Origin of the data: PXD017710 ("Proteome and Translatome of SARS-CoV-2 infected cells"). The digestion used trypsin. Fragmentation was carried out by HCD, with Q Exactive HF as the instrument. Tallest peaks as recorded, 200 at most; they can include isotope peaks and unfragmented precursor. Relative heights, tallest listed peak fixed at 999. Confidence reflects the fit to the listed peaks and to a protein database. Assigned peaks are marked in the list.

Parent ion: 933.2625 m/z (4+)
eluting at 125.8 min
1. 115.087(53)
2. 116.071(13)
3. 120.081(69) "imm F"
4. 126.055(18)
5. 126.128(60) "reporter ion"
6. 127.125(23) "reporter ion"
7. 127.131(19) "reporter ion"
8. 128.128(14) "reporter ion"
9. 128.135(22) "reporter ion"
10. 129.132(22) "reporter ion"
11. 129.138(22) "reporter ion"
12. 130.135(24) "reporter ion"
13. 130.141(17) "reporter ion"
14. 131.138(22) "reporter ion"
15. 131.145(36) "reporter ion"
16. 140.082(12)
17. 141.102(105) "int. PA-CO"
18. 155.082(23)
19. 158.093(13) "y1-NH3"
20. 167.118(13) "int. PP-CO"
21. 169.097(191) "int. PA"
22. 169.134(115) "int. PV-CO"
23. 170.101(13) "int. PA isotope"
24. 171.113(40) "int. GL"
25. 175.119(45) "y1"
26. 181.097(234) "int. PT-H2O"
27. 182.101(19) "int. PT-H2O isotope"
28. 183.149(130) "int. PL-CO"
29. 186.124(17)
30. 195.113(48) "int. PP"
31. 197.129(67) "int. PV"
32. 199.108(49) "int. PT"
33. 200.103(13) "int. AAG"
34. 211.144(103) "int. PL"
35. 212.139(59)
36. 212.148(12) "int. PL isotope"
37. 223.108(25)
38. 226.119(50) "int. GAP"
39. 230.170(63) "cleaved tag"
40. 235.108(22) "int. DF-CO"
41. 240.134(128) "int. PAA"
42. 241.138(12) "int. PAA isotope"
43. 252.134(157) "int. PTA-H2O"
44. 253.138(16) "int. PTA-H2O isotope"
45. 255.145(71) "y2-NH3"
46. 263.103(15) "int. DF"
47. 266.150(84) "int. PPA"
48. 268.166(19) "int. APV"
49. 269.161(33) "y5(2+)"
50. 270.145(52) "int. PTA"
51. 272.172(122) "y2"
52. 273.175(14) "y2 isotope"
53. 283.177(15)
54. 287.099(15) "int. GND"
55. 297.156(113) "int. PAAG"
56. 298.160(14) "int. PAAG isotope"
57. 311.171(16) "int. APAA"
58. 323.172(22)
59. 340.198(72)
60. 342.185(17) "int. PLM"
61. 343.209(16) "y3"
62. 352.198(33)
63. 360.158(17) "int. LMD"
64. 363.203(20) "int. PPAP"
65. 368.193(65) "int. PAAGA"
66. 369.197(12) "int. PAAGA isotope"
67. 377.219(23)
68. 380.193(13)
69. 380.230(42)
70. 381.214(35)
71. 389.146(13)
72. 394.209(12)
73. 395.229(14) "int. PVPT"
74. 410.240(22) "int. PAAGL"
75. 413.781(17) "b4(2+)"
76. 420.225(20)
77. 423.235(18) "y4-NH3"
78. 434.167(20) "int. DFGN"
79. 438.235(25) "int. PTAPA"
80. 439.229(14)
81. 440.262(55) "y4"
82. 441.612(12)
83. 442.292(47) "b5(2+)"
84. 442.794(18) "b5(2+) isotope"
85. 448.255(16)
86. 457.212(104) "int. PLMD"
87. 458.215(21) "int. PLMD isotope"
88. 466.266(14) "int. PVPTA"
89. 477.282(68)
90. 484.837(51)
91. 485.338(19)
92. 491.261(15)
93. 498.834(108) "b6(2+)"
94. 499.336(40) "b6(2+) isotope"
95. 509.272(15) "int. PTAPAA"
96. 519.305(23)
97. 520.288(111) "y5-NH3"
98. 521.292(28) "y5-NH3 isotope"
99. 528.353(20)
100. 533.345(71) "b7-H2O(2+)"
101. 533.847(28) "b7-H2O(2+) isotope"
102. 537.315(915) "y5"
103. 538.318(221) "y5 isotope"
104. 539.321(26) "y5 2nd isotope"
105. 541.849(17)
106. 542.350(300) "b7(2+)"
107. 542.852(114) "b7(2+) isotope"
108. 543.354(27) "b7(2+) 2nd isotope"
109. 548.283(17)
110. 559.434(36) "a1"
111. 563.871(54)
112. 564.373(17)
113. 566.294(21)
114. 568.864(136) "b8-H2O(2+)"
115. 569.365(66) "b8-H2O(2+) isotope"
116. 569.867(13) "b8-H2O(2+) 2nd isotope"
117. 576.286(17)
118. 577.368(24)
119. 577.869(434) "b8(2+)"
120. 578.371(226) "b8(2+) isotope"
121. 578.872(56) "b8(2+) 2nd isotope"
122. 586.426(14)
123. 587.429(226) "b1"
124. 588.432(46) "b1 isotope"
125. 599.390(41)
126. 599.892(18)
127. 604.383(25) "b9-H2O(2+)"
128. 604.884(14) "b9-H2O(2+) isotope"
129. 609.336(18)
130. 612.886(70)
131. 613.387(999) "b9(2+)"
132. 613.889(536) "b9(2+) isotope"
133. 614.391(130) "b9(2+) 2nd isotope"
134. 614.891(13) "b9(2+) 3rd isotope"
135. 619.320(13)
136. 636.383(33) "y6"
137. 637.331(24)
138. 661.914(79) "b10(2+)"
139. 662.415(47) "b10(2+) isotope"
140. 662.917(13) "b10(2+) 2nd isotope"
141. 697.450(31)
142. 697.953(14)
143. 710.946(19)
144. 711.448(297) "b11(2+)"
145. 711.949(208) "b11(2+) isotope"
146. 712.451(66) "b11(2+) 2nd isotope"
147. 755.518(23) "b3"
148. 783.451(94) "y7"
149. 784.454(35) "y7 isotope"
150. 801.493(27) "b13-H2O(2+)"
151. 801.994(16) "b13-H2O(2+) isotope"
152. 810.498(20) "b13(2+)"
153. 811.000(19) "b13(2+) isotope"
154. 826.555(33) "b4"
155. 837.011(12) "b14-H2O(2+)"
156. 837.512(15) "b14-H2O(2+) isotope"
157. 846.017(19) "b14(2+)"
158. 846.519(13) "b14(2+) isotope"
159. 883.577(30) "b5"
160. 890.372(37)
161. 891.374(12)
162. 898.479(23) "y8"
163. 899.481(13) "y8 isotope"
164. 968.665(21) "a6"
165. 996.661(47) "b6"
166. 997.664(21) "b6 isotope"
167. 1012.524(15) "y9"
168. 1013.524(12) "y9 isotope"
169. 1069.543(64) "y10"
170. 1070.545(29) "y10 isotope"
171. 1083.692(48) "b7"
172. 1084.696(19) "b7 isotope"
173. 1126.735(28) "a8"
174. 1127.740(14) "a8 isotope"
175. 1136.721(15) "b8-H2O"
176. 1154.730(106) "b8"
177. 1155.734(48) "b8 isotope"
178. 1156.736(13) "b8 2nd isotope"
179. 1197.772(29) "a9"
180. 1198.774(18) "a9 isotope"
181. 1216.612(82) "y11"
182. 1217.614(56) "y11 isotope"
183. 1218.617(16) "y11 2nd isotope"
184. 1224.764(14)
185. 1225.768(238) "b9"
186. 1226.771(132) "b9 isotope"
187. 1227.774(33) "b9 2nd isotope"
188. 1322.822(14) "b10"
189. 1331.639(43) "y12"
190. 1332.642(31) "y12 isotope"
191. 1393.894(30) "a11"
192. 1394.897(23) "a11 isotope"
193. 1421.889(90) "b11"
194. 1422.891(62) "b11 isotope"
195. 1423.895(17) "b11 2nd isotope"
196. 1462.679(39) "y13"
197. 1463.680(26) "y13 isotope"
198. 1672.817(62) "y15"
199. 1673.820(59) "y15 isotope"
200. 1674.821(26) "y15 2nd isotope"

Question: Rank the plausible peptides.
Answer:
1. [TMT6plex]-K[TMT6plex]PAAGLSAAPVPTAPAAGAPLMDFGNDFVPPAPR: 99%

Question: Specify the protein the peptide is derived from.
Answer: Reticulon-4 (RTN4, Q9NQC3), residues 58 to 91.

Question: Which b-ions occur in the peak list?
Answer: b1, b3, b4, b5, b6, b7, b8, b9, b10, b11, b13 and b14.

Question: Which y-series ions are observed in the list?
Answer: y1, y2, y3, y4, y5, y6, y7, y8, y9, y10, y11, y12, y13 and y15.

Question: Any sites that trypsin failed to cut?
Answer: No.